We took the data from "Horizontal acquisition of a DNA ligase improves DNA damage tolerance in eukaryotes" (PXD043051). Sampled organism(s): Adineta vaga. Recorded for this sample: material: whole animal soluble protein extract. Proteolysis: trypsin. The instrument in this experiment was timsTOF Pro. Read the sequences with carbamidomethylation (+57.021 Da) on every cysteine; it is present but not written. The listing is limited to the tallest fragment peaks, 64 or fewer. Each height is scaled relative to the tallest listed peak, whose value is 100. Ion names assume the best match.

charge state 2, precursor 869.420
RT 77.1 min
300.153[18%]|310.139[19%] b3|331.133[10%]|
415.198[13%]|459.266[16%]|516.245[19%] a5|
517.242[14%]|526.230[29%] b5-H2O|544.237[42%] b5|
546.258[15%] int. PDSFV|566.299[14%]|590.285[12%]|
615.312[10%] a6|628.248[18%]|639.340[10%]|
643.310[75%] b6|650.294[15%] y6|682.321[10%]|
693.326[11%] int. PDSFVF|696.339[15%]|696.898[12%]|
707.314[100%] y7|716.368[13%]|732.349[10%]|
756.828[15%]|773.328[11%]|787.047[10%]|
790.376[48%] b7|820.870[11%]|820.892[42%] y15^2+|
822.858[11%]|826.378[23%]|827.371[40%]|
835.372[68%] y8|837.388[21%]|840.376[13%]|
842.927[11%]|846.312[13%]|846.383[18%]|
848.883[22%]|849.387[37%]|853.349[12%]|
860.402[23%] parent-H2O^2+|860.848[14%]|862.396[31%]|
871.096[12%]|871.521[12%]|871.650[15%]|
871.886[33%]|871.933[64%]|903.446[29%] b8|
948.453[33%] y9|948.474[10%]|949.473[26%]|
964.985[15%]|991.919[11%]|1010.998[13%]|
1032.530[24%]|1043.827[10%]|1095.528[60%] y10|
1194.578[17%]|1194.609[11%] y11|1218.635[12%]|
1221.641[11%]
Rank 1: PPDSFVFLQGGASEMR (0.99)
Chemical formula: C77H116N20O24S; Calculated monoisotopic mass: 1736.8192 Da; Share of listed intensity explained: 45%; Bonds covered: 8 of 15; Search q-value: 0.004; Neutral mass: 1736.825 Da; Stretches of unproven order: P2-D3, S4-F5, G11-R16